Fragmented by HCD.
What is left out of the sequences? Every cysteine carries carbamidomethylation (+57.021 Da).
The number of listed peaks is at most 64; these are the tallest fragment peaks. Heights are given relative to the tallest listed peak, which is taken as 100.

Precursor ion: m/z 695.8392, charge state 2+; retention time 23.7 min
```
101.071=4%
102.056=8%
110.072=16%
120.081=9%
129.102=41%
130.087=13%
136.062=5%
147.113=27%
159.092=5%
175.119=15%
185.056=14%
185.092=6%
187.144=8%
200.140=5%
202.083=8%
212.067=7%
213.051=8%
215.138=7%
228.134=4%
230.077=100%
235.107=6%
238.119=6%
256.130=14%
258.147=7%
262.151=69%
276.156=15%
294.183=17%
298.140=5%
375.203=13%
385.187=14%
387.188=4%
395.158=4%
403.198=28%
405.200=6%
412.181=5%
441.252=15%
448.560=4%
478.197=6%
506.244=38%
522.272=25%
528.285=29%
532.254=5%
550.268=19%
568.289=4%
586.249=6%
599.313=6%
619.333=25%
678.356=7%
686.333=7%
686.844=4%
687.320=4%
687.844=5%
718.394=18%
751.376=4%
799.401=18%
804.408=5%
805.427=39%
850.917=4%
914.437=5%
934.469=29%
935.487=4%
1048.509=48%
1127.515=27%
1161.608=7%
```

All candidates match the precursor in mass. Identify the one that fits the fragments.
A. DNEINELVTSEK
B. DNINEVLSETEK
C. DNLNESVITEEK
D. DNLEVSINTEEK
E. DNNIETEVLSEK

C - DNLNESVITEEK. b and y ions matched: 6 for A, 9 for B, 12 for C, 7 for D and 7 for E.

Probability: 0.99
Interpreted peaks: 230.077 [b2] | 1048.509 [y9] | 129.102 [y1-H2O] | 805.427 [y7] | 506.244 [y4] | 934.469 [y8] | 147.113 [y1] | 619.333 [y5] | 718.394 [y6] | 276.156 [y2] | 130.087 [y1-NH3] | 202.083 [a2] | 213.051 [b2-NH3] | 187.144 [int. IT-CO] | 102.056 [E immonium] | 215.138 [int. IT] | 258.147 [y2-H2O] | 1161.608 [y10] | 212.067 [b2-H2O] | 405.200 [y3] | 586.249 [b5] | 200.140 [int. NL-CO] | 686.844 [precursor-H2O^2+] | 387.188 [y3-H2O] | 228.134 [int. NL] | 687.320 [precursor-NH3^2+]